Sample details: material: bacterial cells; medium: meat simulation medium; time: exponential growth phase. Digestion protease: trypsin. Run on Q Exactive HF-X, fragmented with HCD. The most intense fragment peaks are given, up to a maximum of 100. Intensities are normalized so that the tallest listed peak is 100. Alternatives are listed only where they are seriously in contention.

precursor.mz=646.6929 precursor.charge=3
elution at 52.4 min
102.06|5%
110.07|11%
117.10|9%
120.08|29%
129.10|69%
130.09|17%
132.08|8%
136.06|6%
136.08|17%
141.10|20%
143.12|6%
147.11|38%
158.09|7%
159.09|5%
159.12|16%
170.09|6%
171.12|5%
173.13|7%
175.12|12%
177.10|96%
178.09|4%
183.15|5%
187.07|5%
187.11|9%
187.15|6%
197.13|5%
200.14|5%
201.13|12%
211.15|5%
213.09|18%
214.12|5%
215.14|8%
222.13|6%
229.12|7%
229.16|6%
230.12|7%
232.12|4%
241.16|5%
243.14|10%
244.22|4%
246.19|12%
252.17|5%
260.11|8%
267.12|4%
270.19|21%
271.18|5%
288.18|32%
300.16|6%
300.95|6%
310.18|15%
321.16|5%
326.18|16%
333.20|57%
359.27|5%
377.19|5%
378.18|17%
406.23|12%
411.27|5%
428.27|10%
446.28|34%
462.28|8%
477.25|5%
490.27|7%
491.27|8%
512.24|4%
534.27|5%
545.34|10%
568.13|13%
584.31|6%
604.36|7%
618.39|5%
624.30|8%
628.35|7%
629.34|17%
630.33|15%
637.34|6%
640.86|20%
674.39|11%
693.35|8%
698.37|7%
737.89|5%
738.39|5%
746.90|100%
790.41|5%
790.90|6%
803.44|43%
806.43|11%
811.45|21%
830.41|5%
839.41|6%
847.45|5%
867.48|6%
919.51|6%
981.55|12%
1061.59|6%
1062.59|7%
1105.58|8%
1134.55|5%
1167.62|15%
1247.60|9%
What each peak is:
147.11,y1 +K
246.19,y2 +V
359.27,y3 +I
545.34,y5 +GE
674.39,y6 +E
811.45,y7 +H
406.23,y7(2+)
981.55,y9 +GI
491.27,y9(2+)
1167.62,y11 +GE
584.31,y11(2+)
640.86,y12(2+) +I
698.37,y13(2+) +D
746.90,y14(2+) +P
803.44,y15(2+) +L
867.48,y16(2+) +K
333.20,b2 +[Carbamidomethyl]-FK
446.28,b3 +L
129.10,y1-H2O
130.09,y1-NH3
229.16,y2-NH3
737.89,y14-H2O(2+)
158.09,b2-H2O(2+)
428.27,b3-H2O
177.10,a1
143.12,int(IG-CO)
171.12,int(IG)
183.15,int(LP-CO)
187.07,int(GE)
201.13,int(DI-CO)
211.15,int(LP)
213.09,int(PD)
215.14,int(EI-CO)
229.12,int(DI)
243.14,int(EI)
300.16,int(IGE)
326.18,int(LPD)
512.24,int(PDIGE)
102.06,Imm-E
110.07,Imm-H
120.08,Imm-F
738.39,y14-H2O(2+) 13C
First choice: [Carbamidomethyl]-FKLPDIGEGIHEGEIVK
Match probability: 75%
Also possible: FK[Carbamidomethyl]LPDIGEGIHEGEIVK (10%)
Measured neutral mass: 1937.057 Da